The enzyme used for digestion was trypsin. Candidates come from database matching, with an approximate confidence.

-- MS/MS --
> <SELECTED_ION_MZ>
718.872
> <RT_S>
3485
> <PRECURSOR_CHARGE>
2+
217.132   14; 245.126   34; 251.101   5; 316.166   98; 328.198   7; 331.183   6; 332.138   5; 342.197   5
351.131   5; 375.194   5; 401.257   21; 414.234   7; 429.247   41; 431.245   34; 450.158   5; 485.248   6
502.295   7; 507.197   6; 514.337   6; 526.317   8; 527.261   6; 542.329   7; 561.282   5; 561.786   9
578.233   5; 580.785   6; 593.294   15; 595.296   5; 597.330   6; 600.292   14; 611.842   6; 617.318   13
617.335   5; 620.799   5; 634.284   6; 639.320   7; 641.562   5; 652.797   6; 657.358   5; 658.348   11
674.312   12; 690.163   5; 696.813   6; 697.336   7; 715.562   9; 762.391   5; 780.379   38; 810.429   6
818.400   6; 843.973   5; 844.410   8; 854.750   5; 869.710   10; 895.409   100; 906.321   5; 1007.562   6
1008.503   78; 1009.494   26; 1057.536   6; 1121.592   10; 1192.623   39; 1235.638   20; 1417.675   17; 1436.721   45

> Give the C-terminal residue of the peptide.
Lysine, written K.

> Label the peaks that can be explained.
217.132: a2, 245.126: b2, 316.166: b3, 342.197: int. IID, 401.257: a4, 414.234: y4-NH3, 429.247: b4, 502.295: y5, 514.337: a5, 542.329: b5, 561.282: y10++, 600.292: y6-NH3, 617.318: y6, 657.358: b6, 780.379: y7, 895.409: y8, 1008.503: y9, 1121.592: y10, 1192.623: y11

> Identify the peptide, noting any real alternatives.
MIAIIDYDAGNIK [0.99]

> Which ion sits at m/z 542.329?
Peak m/z 542.329 -> b5: the first 5 residues (MIAII), charge 1+.

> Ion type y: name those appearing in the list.
y5, y6, y7, y8, y9, y10 and y11.